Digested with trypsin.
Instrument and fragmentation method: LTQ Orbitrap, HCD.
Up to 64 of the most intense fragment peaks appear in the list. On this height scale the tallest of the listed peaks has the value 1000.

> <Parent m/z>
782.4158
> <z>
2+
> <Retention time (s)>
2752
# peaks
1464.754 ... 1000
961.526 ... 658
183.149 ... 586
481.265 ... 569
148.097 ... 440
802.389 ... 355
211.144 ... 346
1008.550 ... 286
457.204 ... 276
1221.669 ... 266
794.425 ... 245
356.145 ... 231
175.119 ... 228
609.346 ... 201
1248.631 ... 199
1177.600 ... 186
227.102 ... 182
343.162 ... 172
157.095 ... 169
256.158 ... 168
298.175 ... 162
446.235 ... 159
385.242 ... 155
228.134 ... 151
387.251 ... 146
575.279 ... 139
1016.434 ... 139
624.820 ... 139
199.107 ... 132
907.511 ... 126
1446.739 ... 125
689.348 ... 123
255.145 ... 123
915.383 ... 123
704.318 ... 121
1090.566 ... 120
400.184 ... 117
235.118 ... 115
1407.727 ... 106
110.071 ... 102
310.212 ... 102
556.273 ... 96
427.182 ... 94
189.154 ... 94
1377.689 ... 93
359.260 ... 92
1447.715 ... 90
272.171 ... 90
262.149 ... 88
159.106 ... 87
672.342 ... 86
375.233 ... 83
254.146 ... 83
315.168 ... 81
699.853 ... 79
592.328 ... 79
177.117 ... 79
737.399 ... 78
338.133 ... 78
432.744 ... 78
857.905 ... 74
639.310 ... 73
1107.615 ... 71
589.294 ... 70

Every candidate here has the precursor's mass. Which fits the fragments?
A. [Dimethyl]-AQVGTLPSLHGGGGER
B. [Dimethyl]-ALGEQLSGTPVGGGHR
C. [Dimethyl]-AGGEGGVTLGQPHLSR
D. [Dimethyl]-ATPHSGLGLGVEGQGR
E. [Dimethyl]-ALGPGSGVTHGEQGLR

Best fit: C

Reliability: 0.90
Ion assignments: 175.119 [y1+]; 262.149 [y2+]; 375.233 [y3+]; 609.346 [y5+]; 737.399 [y6+]; 794.425 [y7+]; 907.511 [y8+]; 1008.550 [y9+]; 1107.615 [y10+]; 1221.669 [y12+]; 1407.727 [y14+]; 1464.754 [y15+]; 157.095 [b2+]; 343.162 [b4+]; 400.184 [b5+]; 457.204 [b6+]; 556.273 [b7+]; 592.328 [y5-NH3+]; 1446.739 [y15-H2O+]; 1447.715 [y15-NH3+]; 639.310 [b8-H2O+]; 315.168 [a4+]; 110.071 [imm. H]